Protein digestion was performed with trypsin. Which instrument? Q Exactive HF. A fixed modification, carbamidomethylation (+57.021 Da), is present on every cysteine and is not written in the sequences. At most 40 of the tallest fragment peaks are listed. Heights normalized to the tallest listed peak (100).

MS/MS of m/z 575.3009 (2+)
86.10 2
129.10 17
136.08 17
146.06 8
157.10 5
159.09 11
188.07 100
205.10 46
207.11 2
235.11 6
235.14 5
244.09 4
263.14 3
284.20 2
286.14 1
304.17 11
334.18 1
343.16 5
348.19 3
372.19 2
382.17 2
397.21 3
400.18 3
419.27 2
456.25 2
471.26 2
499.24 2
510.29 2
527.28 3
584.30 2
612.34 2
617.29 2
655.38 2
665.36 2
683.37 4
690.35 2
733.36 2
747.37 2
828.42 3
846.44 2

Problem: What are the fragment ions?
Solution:
205.10  y1
304.17  y2
157.10  b2
400.18  b5
612.34  b7
683.37  b8
846.44  b9
382.17  b5-H2O
665.36  b8-H2O
828.42  b9-H2O
129.10  a2
372.19  a5
655.38  a8
207.11  int. AY-CO
235.11  int. AY
235.14  int. YV-CO
244.09  int. GGE
263.14  int. YV
284.20  int. VLA
286.14  int. GEV
334.18  int. AYV
343.16  int. VGGE
348.19  int. LAY
86.10  imm L/I
136.08  imm Y
159.09  imm W

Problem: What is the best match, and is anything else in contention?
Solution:
1. GVGGEVLAYVW [0.99]